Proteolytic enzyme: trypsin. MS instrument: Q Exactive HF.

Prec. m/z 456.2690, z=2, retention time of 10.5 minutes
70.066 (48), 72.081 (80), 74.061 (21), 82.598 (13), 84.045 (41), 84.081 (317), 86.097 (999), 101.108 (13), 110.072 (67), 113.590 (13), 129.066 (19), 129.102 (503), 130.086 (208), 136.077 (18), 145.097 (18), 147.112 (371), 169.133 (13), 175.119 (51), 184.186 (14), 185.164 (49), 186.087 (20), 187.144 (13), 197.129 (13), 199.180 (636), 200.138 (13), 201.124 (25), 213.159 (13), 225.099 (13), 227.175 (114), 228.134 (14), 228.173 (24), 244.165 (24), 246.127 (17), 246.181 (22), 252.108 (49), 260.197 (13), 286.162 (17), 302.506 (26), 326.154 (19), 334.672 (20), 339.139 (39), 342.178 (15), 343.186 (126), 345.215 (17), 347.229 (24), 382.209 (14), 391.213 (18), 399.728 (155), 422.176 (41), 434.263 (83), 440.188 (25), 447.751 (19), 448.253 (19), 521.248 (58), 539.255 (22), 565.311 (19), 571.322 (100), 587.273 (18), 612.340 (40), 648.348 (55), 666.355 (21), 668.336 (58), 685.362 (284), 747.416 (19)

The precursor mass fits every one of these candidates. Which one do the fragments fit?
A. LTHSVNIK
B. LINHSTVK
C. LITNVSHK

Answer: B (LINHSTVK). Matched b and y ions: 3 for A, 12 for B and 5 for C.

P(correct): 0.99
Fragment matches: imm V 72.081 | imm T 74.061 | imm K-NH3 84.081 | imm L/I 86.097 | imm K 101.108 | imm H 110.072 | y1-H2O 129.102 | y1-NH3 130.086 | y1 147.112 | a2 199.180 | internal IN-CO 200.138 | internal TV 201.124 | internal HS 225.099 | b2 227.175 | internal IN 228.134 | y2-H2O 228.173 | y2 246.181 | internal NH 252.108 | y5(2+) 286.162 | y6-NH3(2+) 334.672 | internal NHS 339.139 | y6(2+) 343.186 | y3 347.229 | y7-NH3(2+) 391.213 | y7(2+) 399.728 | y4 434.263 | internal NHST 440.188 | precursor-NH3(2+) 447.751 | precursor-NH3(2+)+i 448.253 | b5 565.311 | y5 571.322 | b6-H2O 648.348 | b6 666.355 | y6-NH3 668.336 | y6 685.362 | b7-H2O 747.416